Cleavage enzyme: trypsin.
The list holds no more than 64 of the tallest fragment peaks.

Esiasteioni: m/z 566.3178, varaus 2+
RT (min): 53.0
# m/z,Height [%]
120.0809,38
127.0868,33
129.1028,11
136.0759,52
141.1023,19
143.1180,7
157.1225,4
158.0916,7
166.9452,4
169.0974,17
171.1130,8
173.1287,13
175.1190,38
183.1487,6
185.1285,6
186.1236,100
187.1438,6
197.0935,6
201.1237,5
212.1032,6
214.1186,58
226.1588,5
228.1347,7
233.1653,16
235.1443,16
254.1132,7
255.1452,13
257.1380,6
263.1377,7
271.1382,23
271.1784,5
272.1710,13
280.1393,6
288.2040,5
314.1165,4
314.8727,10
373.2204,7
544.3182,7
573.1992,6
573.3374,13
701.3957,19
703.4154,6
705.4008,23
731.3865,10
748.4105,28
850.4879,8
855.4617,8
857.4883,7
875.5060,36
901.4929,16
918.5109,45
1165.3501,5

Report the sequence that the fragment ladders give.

The precursor at m/z 566.3178 with charge 2+ has a neutral mass of 1130.621 Da.

The y series goes from the C-terminus, and its starting value is water plus a proton (19.018):
y1 175.1190: +156.1012 = R
y2 272.1710: +97.0520 = P
y3 373.2204: +101.0494 = T
y4 544.3182: +171.0978 = K(+43.01)
y6 748.4105: +204.0923 = a gap that could be F + G
y8 918.5109: +170.1004 = a gap that could be A + V, or G + L/I
Remaining mass between the last y ion and MH+: 213.12 = a gap that could be G + R, or N + V

b ladder, read from the N-terminal end, beginning with a proton (1.007):
b2 214.1186: +213.1113 = a gap that could be G + R, or N + V
b3 271.1382: +57.0196 = G

Between the cleavages of b 271.1382 and y 748.4105, by the precursor mass: 113.09 = L/I

Together the steps give [gap 213.1113]GL[gap 204.0923]K(carb)TPR, with each open stretch written as its mass. I and L are not distinguished.

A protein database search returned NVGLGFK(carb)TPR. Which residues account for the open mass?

NV accounts for the 213.1113 gap (calc. 213.111).
GF accounts for the 204.0923 gap (calc. 204.090).
Peptide mass: 1130.620 Da (calculated).

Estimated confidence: very likely
Identified fragments: 120.0809 (immonium F) | 143.1180 (internal GL-CO) | 158.0916 (y1-NH3) | 171.1130 (internal GL) | 175.1190 (y1) | 186.1236 (a2) | 197.0935 (b2-NH3) | 214.1186 (b2) | 228.1347 (internal GLG) | 254.1132 (b3-NH3) | 255.1452 (y2-NH3) | 271.1382 (b3) | 272.1710 (y2) | 373.2204 (y3) | 544.3182 (y4) | 731.3865 (y6-NH3) | 748.4105 (y6) | 901.4929 (y8-NH3) | 918.5109 (y8)